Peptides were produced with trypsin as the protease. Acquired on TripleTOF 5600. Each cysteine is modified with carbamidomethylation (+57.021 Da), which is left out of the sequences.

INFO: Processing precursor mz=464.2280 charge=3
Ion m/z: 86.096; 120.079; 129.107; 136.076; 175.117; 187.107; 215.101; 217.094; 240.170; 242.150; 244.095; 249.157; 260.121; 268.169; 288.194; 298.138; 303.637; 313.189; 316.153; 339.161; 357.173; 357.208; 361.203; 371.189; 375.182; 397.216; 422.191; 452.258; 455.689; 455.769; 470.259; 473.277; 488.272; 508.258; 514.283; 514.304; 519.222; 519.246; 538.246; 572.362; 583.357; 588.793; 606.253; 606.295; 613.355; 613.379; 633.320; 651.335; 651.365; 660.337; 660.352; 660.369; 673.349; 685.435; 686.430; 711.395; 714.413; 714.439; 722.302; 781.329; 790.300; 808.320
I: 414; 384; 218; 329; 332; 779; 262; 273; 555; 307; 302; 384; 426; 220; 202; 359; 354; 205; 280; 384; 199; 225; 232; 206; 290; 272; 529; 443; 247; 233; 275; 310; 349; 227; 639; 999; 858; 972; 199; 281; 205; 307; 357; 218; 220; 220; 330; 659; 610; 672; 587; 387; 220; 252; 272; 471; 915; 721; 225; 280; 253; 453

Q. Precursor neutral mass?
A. Computed: 1389.662 Da. Method: (m/z − 1.00728) × 3.

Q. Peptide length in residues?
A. 12 residues.

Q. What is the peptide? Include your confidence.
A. ENLLLSDSPSCR
Confidence: 0.99

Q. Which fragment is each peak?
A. {"immonium L/I": 86.096, "y1": 175.117, "b2": 244.095, "y4^2": 260.121, "y5^2": 303.637, "b3-H2O": 339.161, "b3": 357.173, "b4-H2O": 452.258, "b4": 470.259, "y7-H2O": 790.300, "y7": 808.320}

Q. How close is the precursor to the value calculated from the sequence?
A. Since the calculated m/z is 464.2259, the error works out to +4.6 ppm.

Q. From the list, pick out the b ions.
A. b2, b3 and b4.

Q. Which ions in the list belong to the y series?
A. y1, y4, y5 and y7.